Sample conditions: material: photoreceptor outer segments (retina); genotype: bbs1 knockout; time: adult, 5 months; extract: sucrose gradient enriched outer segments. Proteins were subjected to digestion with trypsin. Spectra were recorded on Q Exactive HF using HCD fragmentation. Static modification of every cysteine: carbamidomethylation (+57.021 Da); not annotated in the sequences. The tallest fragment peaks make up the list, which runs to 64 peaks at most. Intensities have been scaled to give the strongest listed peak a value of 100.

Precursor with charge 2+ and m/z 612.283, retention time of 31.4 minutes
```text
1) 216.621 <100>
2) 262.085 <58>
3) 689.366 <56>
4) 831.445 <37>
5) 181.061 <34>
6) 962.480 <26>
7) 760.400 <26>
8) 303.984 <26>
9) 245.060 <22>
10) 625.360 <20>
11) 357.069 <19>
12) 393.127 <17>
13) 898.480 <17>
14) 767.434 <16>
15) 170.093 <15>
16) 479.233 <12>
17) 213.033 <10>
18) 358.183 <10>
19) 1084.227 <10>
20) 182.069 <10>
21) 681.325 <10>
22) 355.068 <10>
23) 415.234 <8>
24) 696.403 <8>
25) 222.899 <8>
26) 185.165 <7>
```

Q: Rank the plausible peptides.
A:
1. NM[Oxidation]MAAPLM[Oxidation]QGK - 0.99

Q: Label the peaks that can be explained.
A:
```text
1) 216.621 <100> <?>
2) 262.085 <58> <b2+>
3) 689.366 <56> <y6+>
4) 831.445 <37> <y8+>
5) 181.061 <34> <?>
6) 962.480 <26> <y9+>
7) 760.400 <26> <y7+>
8) 303.984 <26> <?>
9) 245.060 <22> <b2-NH3+>
10) 625.360 <20> <?>
11) 357.069 <19> <?>
12) 393.127 <17> <b3+>
13) 898.480 <17> <y9-CH4SO+>
14) 767.434 <16> <?>
15) 170.093 <15> <?>
16) 479.233 <12> <y4+>
17) 213.033 <10> <?>
18) 358.183 <10> <internal-PLM[Oxidation]>
19) 1084.227 <10> <?>
20) 182.069 <10> <?>
21) 681.325 <10> <?>
22) 355.068 <10> <?>
23) 415.234 <8> <?>
24) 696.403 <8> <y7-CH4SO+>
25) 222.899 <8> <?>
26) 185.165 <7> <?>
```

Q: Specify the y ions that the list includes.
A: y4, y6, y7, y8 and y9.

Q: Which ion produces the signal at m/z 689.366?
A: That's y6+ at m/z 689.366, in other words the last 6 residues (PLMQGK), charge 1+.

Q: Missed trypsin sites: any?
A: None were missed.

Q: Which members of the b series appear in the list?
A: b2 and b3.